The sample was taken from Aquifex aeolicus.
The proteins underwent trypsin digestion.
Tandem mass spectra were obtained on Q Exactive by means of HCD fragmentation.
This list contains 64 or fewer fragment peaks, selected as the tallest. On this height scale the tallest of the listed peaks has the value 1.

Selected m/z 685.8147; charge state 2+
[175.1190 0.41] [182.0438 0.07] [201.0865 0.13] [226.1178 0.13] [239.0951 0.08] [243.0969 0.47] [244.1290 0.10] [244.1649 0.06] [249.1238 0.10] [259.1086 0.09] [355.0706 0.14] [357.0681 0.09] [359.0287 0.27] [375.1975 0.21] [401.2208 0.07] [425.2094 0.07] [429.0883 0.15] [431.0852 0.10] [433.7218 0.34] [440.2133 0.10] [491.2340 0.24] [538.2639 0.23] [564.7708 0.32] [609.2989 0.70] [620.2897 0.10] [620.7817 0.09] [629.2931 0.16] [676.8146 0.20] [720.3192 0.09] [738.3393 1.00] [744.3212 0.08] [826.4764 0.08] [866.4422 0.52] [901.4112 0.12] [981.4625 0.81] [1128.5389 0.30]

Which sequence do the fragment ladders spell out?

In neutral form, the 2+ precursor at m/z 685.8147 has a mass of 1369.615 Da.

y ions, from the C-terminus, starting at water plus a proton (19.018):
y1 175.1190: +156.1012 = R
y3 375.1975: +200.0785 = a gap (could be A + E, in either order)
y4 538.2639: +163.0664 = Y
y5 609.2989: +71.0350 = A
y6 738.3393: +129.0404 = E
y7 866.4422: +128.1029 = K
y8 981.4625: +115.0203 = D
y9 1128.5389: +147.0764 = F
Gap between the last y ion and the whole peptide (MH+): 242.08 = a gap (could be N + Q, in either order)

Putting the steps together: {242.08}FDKEAY{200.0785}R. This is not a full sequence.

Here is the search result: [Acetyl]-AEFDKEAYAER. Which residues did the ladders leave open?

- [Acetyl]-AE: calculated 242.090, observed 242.08
- AE: calculated 200.080, observed 200.0785
Whole peptide: calculated 1369.615 Da, measured 1369.615.

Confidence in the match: 0.99
Explained peaks:
  175.1190 y1
  201.0865 int EA
  243.0969 b2
  244.1290 int DK
  375.1975 y3
  425.2094 y7-NH3(2+)
  433.7218 y7(2+)
  491.2340 y8(2+)
  538.2639 y4
  564.7708 y9(2+)
  609.2989 y5
  620.2897 y10-H2O(2+)
  620.7817 y10-NH3(2+)
  629.2931 y10(2+)
  676.8146 precursor-H2O(2+)
  720.3192 y6-H2O
  738.3393 y6
  744.3212 b6-H2O
  866.4422 y7
  981.4625 y8
  1128.5389 y9